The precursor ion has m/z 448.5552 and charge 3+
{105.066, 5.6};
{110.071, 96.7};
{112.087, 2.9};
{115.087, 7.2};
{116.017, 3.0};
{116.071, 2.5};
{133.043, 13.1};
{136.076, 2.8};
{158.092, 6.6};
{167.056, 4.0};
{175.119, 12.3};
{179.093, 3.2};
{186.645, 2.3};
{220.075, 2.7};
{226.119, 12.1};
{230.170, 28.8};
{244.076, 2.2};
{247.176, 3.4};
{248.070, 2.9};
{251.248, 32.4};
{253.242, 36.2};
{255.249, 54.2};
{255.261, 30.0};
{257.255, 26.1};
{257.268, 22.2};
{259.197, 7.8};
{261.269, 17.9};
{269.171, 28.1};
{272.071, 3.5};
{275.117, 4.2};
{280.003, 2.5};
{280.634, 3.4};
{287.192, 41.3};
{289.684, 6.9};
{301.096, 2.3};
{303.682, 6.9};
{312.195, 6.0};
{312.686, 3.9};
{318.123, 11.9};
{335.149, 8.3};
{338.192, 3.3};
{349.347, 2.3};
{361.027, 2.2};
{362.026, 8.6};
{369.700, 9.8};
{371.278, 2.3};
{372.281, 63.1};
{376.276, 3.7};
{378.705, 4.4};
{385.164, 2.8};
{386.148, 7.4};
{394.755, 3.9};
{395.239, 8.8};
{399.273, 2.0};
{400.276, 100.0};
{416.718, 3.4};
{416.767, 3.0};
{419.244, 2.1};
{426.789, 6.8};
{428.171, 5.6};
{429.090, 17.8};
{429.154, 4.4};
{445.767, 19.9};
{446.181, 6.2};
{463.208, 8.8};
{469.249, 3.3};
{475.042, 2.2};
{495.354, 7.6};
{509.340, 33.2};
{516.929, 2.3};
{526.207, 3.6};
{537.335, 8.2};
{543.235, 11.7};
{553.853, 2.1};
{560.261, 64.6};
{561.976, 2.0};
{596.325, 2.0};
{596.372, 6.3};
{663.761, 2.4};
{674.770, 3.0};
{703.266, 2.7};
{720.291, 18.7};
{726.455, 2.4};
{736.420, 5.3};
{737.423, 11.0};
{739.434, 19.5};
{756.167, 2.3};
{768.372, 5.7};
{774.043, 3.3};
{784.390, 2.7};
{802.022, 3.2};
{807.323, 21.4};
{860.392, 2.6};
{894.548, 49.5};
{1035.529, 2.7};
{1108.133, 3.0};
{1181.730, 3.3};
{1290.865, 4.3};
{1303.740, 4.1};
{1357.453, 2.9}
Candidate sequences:
* [+229.1629]-GIHSC[+57.0215]PQC[+57.0215]R [99%]
Elemental formula: C51[13C]4H91N18[15N]O16S2 | Monoisotopic mass: 1342.6437 Da | Precursor error: +0.0 ppm | Explained intensity: 53% | Backbone bonds with an ion: 8 of 8 | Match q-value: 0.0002 | Order taken from the database: none
Ion assignments: Imm-H = 110.071, Imm-R-NH3 = 112.087, Imm-C(cam) = 133.043, y1-NH3 = 158.092, y1 = 175.119, internal-SC[+57.0215]-CO = 220.075, internal-PQ = 226.119, tag ion = 230.170, internal-SC[+57.0215] = 248.070, a1 = 259.197, b3^2+ = 269.171, y4^2+ = 280.634, b1 = 287.192, b4-H2O^2+ = 303.682, b4^2+ = 312.686, y2-NH3 = 318.123, y2 = 335.149, a2 = 372.281, internal-C[+57.0215]PQ = 386.148, b2 = 400.276, y3-NH3 = 446.181, y3 = 463.208, a3 = 509.340, b3 = 537.335, y4-NH3 = 543.235, y4 = 560.261, y5-NH3 = 703.266, y5 = 720.291, b5 = 784.390, y6 = 807.323

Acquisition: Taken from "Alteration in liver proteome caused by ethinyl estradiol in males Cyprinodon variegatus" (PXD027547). Organism(s): Cyprinodon variegatus. Conditions of this sample: run type: fraction series; material: liver; sex: male; TMT mix: 5 ethinyl estradiol 100 ng/L pools and 5 solvent control (DMSO) pools; time: 7 days exposure. The digesting enzyme was trypsin. Acquisition instrument: LTQ Orbitrap Elite.